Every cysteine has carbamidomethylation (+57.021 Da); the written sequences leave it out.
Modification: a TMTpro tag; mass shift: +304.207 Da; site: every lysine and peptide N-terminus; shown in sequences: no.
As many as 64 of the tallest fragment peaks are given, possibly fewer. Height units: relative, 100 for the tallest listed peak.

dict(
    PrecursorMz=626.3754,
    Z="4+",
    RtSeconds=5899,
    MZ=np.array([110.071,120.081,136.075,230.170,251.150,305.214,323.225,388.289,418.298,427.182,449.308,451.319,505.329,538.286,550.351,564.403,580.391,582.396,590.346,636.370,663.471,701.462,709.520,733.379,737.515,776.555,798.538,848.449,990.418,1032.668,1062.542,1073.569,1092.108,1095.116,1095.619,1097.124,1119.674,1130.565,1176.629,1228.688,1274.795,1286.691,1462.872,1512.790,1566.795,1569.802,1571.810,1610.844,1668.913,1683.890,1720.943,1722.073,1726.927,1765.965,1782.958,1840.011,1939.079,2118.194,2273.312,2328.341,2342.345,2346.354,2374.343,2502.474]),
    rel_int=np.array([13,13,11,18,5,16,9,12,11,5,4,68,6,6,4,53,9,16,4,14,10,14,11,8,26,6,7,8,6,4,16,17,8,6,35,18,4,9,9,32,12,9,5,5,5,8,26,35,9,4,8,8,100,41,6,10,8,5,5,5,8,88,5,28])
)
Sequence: not identified
Neutral mass: 2501.472 Da

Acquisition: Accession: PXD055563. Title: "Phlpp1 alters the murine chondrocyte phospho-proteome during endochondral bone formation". organism=Mus musculus. Sample conditions: material: chondrocytes; extract: total protein (unenriched); fraction: 01. The proteins were cleaved with trypsin. The data come from Orbitrap Fusion Lumos.